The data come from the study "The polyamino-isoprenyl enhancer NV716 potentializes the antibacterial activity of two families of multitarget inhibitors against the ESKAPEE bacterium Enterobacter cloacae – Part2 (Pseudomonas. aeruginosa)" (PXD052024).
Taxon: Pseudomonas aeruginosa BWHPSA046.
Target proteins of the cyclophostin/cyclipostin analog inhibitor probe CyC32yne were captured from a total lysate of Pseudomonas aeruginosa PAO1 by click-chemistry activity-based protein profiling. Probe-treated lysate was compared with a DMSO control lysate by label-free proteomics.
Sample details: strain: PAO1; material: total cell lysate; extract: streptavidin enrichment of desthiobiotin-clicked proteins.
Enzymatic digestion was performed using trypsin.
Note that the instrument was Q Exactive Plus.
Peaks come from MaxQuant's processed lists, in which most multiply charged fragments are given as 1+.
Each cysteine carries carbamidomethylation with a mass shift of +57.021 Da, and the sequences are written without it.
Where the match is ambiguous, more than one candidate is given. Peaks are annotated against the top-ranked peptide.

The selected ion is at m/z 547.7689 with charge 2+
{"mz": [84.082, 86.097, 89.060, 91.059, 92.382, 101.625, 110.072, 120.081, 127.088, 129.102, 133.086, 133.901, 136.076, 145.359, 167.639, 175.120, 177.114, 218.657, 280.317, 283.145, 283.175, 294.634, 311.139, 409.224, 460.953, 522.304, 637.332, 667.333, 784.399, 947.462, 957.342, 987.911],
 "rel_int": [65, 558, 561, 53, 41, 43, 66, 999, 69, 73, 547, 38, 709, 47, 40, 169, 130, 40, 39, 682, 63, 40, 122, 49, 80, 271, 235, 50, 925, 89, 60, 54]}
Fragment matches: 175.120 is y1 +R, 409.224 is y3 +YA, 522.304 is y4 +L, 637.332 is y5 +D, 784.399 is y6 +F, 947.462 is y7 +Y, 311.139 is b2 +FY, 283.145 is a2, 86.097 is immonium L/I, 120.081 is immonium F, 136.076 is immonium Y
Candidate peptides:
1. FYFDLYAR (99%)
Modified residues: none
Theoretical neutral mass: 1093.5233 Da
Measured neutral mass: 1093.523 Da
Order not fixed by the main ion series: Y6-A7